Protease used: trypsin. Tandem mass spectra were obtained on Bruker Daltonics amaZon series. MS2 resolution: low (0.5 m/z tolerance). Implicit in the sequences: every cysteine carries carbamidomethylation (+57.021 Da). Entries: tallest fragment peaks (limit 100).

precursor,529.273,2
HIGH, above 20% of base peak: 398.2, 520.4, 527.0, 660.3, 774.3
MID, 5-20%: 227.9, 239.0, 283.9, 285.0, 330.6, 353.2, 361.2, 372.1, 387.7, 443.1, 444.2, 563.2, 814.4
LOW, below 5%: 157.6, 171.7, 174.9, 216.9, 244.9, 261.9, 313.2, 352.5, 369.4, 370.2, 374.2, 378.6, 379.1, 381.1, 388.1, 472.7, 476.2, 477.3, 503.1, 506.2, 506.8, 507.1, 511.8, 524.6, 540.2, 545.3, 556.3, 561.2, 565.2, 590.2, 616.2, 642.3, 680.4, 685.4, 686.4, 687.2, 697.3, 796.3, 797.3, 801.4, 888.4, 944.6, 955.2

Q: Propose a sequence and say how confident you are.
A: LGLNPSDVSR, 0.99

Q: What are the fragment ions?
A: 330.6 [y6++], 361.2 [y3], 381.1 [b4-NH3], 387.7 [y7++], 398.2 [b4], 444.2 [y8++], 476.2 [y4], 520.4 [parent-H2O++], 563.2 [y5], 660.3 [y6], 697.3 [b7], 774.3 [y7], 944.6 [y9]

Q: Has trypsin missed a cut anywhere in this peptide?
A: The peptide contains none.

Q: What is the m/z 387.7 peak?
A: m/z 387.7 represents y7++, namely the last 7 residues (NPSDVSR), charge 2+.

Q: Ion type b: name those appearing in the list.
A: b4 and b7.